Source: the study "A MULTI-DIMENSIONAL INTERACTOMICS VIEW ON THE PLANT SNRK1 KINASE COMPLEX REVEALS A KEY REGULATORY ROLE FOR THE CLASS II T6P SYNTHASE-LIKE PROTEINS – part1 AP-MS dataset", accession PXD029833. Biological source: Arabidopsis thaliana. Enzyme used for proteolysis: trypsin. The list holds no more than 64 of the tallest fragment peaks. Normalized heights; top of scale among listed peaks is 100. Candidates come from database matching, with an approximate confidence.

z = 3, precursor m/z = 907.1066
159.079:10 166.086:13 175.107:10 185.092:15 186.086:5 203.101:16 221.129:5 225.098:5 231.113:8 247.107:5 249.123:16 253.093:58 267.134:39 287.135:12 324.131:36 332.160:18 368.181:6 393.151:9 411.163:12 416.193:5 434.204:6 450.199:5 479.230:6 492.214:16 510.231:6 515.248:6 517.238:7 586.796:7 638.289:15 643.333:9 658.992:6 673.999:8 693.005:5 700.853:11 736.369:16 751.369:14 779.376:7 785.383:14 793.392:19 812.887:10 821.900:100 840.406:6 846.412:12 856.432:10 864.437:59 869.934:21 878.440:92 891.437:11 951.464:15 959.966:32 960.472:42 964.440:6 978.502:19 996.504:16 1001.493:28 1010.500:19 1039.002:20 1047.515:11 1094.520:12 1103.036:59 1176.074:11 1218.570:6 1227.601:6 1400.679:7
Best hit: DHASVQLNIGHLDANGLYTGQFTTF
Confidence in the match: 99%
Mods: none; Molecular formula: C121H179N33O39; Calculated monoisotopic mass: 2718.3038 Da; Error: -2.1 ppm; Matched intensity: 78%; Cleavages seen: 21 of 24; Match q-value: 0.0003; Measured neutral mass: 2718.298 Da; Specificity: one end was not made by the enzyme
Peak annotations: 166.086 [y1], 267.134 [y2], 368.181 [y3], 515.248 [y4], 964.440 [y8], 253.093 [b2], 324.131 [b3], 411.163 [b4], 510.231 [b5], 638.289 [b6], 751.369 [b7], 978.502 [b9], 586.796 [b11++], 643.333 [b12++], 1400.679 [b13], 700.853 [b13++], 736.369 [b14++], 793.392 [b15++], 821.900 [b16++], 878.440 [b17++], 959.966 [b18++], 1010.500 [b19++], 1039.002 [b20++], 1103.036 [b21++], 249.123 [y2-H2O], 393.151 [b4-H2O], 492.214 [b5-H2O], 812.887 [b16-H2O++], 869.934 [b17-NH3++], 951.464 [b18-NH3++], 1001.493 [b19-H2O++], 1094.520 [b21-NH3++], 1218.570 [b23-NH3++], 225.098 [a2], 175.107 [internal TT-CO], 185.092 [internal TT-H2O], 186.086 [internal AN], 203.101 [internal TT], 287.135 [internal TGQ], 434.204 [internal TGQF], 450.199 [internal YTGQ], 960.472 [b18++ 13C]